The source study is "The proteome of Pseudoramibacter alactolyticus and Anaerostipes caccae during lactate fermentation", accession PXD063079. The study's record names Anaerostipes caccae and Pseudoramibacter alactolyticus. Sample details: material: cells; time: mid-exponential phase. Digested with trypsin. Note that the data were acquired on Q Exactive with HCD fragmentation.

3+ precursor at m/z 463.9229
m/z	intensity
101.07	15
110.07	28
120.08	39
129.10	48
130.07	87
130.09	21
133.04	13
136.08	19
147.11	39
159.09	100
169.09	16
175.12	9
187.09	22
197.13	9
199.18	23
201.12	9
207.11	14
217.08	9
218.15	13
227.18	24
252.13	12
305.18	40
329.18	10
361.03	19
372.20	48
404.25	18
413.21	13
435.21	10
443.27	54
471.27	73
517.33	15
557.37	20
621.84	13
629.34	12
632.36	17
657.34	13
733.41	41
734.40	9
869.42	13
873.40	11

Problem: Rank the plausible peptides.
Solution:
1. RSQVWTDLVSAK 99%

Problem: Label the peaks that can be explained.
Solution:
mz,ion
101.07,imm Q
129.10,y1-H2O
130.09,y1-NH3
147.11,y1
159.09,imm W
201.12,y2-NH3
217.08,int(TD)
218.15,y2
305.18,y3
329.18,b5++
372.20,b3
404.25,y4
443.27,a4
471.27,b4
517.33,y5
632.36,y6
657.34,b5
733.41,y7

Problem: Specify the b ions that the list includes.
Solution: b3, b4 and b5.

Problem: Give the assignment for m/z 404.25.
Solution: The signal at m/z 404.25 is annotated y4: the last 4 residues (VSAK), charge 1+.

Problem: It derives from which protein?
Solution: Bacterial pre-peptidase domain protein (ANACAC_00641, B0MAR5, Anaerostipes caccae), residues 232 to 243.